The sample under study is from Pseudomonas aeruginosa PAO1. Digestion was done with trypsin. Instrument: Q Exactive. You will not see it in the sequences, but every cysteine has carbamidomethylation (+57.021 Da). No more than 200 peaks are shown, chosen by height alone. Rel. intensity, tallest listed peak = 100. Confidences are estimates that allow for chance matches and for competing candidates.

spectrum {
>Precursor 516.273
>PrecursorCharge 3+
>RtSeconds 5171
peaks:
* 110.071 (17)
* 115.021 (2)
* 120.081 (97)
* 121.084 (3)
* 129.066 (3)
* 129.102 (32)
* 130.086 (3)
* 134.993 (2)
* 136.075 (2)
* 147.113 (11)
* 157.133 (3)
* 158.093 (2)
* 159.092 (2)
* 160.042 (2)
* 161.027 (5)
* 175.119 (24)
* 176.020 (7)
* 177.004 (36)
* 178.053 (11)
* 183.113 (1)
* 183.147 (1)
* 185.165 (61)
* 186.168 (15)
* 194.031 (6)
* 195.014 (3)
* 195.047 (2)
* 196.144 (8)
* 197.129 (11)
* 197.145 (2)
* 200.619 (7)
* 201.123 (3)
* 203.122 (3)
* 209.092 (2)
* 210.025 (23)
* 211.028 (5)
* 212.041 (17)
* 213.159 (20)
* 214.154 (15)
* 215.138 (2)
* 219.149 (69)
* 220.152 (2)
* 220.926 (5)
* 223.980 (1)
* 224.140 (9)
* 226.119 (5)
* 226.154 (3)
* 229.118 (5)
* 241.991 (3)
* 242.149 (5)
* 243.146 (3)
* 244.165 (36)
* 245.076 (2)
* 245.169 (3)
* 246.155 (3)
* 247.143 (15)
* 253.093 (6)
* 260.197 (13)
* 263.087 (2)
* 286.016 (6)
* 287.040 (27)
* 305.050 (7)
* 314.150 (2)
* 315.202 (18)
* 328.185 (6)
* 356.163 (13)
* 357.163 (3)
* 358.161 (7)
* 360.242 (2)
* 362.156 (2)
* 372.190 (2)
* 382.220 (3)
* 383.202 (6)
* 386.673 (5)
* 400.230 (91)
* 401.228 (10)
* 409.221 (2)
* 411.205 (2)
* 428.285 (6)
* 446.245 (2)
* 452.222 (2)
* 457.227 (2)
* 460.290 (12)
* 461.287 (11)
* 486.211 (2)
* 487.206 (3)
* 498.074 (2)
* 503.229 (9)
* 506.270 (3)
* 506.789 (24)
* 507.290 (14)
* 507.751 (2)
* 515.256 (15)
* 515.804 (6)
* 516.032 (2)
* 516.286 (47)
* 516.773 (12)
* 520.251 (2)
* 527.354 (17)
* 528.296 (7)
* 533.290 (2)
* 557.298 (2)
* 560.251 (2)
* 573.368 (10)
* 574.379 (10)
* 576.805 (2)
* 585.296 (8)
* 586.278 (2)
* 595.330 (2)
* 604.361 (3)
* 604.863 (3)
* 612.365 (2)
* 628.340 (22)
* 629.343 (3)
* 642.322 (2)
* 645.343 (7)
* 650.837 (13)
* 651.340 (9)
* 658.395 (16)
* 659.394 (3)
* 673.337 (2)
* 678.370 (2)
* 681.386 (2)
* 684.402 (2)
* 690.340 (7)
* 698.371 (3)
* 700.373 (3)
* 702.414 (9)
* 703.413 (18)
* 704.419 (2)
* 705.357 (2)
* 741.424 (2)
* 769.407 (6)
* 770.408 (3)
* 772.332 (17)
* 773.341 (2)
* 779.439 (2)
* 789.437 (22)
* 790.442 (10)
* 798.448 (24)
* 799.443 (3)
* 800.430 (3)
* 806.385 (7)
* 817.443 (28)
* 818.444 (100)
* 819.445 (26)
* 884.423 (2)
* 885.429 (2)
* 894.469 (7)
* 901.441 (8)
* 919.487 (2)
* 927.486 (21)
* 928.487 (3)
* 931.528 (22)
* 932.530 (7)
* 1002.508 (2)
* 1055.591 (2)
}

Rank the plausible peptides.
FVMNKEGILDPQR [0.99]

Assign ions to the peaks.
- Imm-F, 120.081
- y3, 400.230
- a2, 219.149
- y1, 175.119
- y7, 798.448
- y5, 628.340
- y8, 927.486
- b2, 247.143
- y11^2, 650.837
- int MNKE, 503.229
- y11^2 M+1, 651.340
- y9^2, 528.296
- y3^2, 200.619
- b7, 806.385
- y3-NH3, 383.202
- y8 M+1, 928.487
- y12^2, 700.373
- Imm-F M+1, 121.084
- y5 M+1, 629.343
- y3-H2O, 382.220
- y11-NH3^2, 642.322
- a2 M+1, 220.152
- y6, 741.424
- y9, 1055.591
- y1-NH3, 158.093
- y10-NH3^2, 576.805
- int NKE, 372.190
Likely interfering peptide: QLMMVIAPK, 2+, precursor 515.79. Ions: y1 147.113, b2 242.149, y2 244.165, y3 315.202, y4 428.285, y5 527.354, y6 658.395, y7 789.437